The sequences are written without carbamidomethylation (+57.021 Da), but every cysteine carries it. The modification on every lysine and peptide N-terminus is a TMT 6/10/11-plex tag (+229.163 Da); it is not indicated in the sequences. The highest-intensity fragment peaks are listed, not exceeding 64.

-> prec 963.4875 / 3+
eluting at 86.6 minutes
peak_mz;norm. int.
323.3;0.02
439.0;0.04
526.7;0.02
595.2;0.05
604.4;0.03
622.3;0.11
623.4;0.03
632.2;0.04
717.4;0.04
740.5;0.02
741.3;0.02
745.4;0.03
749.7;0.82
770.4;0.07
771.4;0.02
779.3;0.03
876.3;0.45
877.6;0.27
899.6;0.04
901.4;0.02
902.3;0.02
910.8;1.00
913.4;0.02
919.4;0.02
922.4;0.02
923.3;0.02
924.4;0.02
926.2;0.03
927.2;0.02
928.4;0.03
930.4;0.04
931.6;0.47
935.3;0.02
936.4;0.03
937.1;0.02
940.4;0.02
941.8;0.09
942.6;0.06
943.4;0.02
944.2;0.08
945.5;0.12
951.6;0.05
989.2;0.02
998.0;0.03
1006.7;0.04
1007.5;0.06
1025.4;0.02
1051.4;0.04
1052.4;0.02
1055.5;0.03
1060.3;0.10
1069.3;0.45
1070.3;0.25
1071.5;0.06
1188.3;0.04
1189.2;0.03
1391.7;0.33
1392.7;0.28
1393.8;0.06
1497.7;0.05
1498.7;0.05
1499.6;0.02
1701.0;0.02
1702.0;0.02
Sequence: ATLGPTPTTPPQPPDPSQPPPGPM(ox)QH - uncertain, 60%; or another sequence or form - uncertain, 40%
What each peak is: y14²⁺ (749.7), b6 (770.4), b6+i (771.4), y7 (779.3), y8 (876.3), b16²⁺ (899.6), y17-H2O²⁺ (901.4), y17²⁺ (910.8), b18-H2O²⁺ (998.0), b19²⁺ (1055.5), y20²⁺ (1060.3), b9 (1069.3), b9+i (1070.3), b12 (1391.7), b12+i (1392.7), y14 (1497.7), y14+i (1498.7)

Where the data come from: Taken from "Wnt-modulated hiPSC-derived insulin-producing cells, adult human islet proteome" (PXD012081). In terms of species, the sample is from Homo sapiens. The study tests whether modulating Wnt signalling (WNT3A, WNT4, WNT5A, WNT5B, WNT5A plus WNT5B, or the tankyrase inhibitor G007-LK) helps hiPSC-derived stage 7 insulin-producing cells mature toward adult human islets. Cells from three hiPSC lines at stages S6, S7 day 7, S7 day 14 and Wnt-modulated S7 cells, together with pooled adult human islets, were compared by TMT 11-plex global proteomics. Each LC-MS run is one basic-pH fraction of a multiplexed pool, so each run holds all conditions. Sample conditions: run type: fraction series; material: hiPSC-derived pancreatic endocrine cells and adult pancreatic islets (mixed in TMT pool); extract: basic pH reversed-phase peptide fraction. The proteins were cleaved with trypsin. Data were collected with CID fragmentation on Orbitrap Fusion. MS2 resolution: low (0.5 m/z tolerance).